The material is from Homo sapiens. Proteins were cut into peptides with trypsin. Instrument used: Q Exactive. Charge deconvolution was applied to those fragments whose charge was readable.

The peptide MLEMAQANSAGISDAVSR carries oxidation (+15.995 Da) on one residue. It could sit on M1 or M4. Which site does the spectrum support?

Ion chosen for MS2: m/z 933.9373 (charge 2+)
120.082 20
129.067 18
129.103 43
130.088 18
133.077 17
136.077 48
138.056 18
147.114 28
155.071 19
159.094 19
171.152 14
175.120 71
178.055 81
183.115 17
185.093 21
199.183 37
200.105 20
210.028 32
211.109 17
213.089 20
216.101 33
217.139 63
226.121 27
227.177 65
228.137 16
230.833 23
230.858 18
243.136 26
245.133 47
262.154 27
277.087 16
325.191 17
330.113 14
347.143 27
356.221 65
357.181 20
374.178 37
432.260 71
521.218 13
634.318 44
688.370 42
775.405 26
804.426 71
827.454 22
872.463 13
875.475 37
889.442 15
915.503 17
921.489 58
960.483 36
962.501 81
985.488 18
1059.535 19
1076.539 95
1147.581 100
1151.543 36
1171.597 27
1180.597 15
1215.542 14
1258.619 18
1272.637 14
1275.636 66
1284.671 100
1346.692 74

The modification resides on M4; written in full, MLEM[Oxidation]AQANSAGISDAVSR. It is M4, and not M1, that fits b2 at 245.133 and b3 at 374.178.

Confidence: firm
Peaks accounted for: 129.067 (int(AG)), 175.120 (y1), 200.105 (int(AQ)), 216.101 (int(SAG)), 217.139 (a2), 243.136 (int(LE)), 245.133 (b2), 262.154 (y2), 277.087 (int(EM[Oxidation])), 347.143 (int(M[Oxidation]AQ)), 374.178 (b3), 432.260 (y4), 521.218 (b4), 634.318 (y6), 804.426 (y8), 875.475 (y9), 962.501 (y10), 1076.539 (y11), 1147.581 (y12), 1215.542 (b12-H2O), 1258.619 (y13-NH3), 1275.636 (y13), 1346.692 (y14)